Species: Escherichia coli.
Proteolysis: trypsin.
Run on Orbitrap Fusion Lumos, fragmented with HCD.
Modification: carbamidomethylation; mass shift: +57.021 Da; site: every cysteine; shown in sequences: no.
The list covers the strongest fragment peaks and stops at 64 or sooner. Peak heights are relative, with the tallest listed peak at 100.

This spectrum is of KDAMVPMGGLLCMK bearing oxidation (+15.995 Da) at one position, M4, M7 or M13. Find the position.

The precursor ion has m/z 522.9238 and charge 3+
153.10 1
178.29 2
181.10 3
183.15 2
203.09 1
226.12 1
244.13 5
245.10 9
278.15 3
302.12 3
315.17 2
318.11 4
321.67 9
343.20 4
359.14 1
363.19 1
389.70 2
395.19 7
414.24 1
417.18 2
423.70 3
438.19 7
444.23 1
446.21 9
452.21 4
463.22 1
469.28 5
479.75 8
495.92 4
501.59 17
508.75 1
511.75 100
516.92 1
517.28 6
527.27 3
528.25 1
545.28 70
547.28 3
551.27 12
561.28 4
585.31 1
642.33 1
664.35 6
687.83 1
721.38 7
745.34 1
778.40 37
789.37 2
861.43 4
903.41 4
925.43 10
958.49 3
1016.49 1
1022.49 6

Take y9^2+ at 511.75, b5 at 545.28 and y8 at 925.43: this evidence fits M7 and not M4. Checked against y3 at 438.19, y4 at 551.27 and y7 at 778.40: M7 fits, no fit for M13. The answer is M7, corresponding to KDAMVPM(ox)GGLLCMK.

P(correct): 99%
Fragment ions:
AM internal: 203.09
b2-18: 226.12
b2: 244.13
PM(ox) internal: 245.10
y2: 278.15
PM(ox)G internal: 302.12
b3: 315.17
DAM internal: 318.11
b6^2+: 321.67
PM(ox)GG internal: 359.14
y7^2+: 389.70
b7^2+: 395.19
DAMV internal: 417.18
b8^2+: 423.70
y3: 438.19
GLLC internal: 444.23
b4: 446.21
b9^2+: 452.21
y8^2+: 463.22
y9-64^2+: 479.75
parent-64^3+: 501.59
b10^2+: 508.75
y9^2+: 511.75
parent-18^3+: 516.92
a5: 517.28
b5-18: 527.27
b5-17: 528.25
b5: 545.28
y4: 551.27
y10^2+: 561.28
PM(ox)GGLL internal: 585.31
b6: 642.33
y5: 664.35
y6: 721.38
y7: 778.40
b7: 789.37
y8-64: 861.43
b9: 903.41
y8: 925.43
y9-64: 958.49
b10: 1016.49
y9: 1022.49